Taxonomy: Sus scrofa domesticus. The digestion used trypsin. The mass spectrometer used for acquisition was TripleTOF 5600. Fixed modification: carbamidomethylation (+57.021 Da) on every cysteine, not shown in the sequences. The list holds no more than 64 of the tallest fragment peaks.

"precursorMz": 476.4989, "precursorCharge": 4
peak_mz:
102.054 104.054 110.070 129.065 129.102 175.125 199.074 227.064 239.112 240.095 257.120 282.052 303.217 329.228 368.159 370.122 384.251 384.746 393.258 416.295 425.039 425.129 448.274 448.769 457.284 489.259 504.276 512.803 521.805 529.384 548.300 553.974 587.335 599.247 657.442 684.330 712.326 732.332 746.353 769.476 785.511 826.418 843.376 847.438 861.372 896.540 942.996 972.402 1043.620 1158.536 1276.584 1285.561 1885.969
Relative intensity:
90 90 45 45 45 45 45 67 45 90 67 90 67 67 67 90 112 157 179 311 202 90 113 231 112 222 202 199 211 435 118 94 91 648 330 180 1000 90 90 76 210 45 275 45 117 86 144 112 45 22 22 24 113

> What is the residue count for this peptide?
Number of residues: 16.

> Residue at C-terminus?
R (arginine).

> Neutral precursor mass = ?
It is 1901.966 Da, since (m/z − 1.00728) × 4 gives that value.

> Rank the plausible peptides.
EDSERLMEQQGALLKR (confidence 99%)

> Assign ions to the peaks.
712.326 -> b6-H2O, 599.247 -> b5-H2O, 529.384 -> y4, 657.442 -> y6, 416.295 -> y3, 843.376 -> b7-H2O, 448.769 -> y8-NH3²⁺, 521.805 -> y9²⁺, 785.511 -> y7, 512.803 -> y9-H2O²⁺, 393.258 -> y7²⁺, 384.746 -> y7-NH3²⁺, 861.372 -> b7, 457.284 -> y8²⁺, 972.402 -> b8-H2O, 587.335 -> y10²⁺, 102.054 -> a1, 104.054 -> immonium M, 896.540 -> y8-NH3, 227.064 -> b2-H2O, 303.217 -> y2, 329.228 -> y6²⁺, 129.065 -> int(GA), 1285.561 -> b11-H2O

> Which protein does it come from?
Outer dense fiber protein 2 (ODF2, A0A5G2QQD3), residues 276 to 291 (shared; other genes: 7).

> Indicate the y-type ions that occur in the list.
y2, y3, y4, y6, y7, y8, y9 and y10.

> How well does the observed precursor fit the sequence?
The theoretical value, m/z 476.4980, yields a relative error of +1.9 ppm.